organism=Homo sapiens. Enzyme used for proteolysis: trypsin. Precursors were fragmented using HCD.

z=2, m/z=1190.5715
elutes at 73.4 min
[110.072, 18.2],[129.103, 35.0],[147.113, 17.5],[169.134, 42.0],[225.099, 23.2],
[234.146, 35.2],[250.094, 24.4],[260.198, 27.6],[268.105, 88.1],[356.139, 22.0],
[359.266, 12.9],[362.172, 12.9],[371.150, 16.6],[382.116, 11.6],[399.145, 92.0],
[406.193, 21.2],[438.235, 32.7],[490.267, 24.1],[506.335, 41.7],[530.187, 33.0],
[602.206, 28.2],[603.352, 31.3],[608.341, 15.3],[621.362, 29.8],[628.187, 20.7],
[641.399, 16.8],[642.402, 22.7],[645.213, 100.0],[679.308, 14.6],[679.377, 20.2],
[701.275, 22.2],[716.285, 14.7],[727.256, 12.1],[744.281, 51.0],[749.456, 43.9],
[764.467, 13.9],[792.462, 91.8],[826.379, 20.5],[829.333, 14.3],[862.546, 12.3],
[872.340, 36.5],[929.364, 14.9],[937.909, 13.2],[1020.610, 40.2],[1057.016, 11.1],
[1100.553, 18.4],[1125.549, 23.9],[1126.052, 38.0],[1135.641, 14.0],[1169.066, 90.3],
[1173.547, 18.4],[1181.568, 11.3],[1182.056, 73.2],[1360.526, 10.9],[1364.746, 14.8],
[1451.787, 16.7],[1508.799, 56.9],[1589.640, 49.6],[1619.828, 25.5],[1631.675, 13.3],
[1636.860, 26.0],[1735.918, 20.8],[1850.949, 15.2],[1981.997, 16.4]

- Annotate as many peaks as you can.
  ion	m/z
b5	645.213
b3	399.145
b2	268.105
p-NH3++	1182.056
y14	1508.799
b6	744.281
y6	749.456
y4	506.335
y9	1020.610
y20++ iso1	1126.052
b7	872.340
y1-H2O	129.103
b4	530.187
y5-H2O	603.352
y5	621.362
y2	260.198
y15	1636.860
y15-NH3	1619.828
b2-H2O	250.094
KDFV internal	490.267
y20++	1125.549
y16	1735.918
H immonium	110.072
y1	147.113
y13	1451.787
a3	371.150
y18	1981.997
y17	1850.949
b8	929.364
y12	1364.746
a6	716.285
y10	1135.641
b15	1631.675
b17++	937.909
y3	359.266
DFV internal	362.172
y7	862.546
p-H2O++	1181.568
y19++	1057.016
b12	1360.526

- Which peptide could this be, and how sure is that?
  [Carbamyl]-SHMMDVQGSTQDSAIKDFVLK
P(correct): 0.99
Alternative assignments: n/a

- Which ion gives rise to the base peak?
  The signal at m/z 645.213 is annotated b5: the first 5 residues (SHMMD), charge 1+.

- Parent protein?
  Protein disulfide-isomerase A4 (PDIA4, P13667), residues 371 to 391.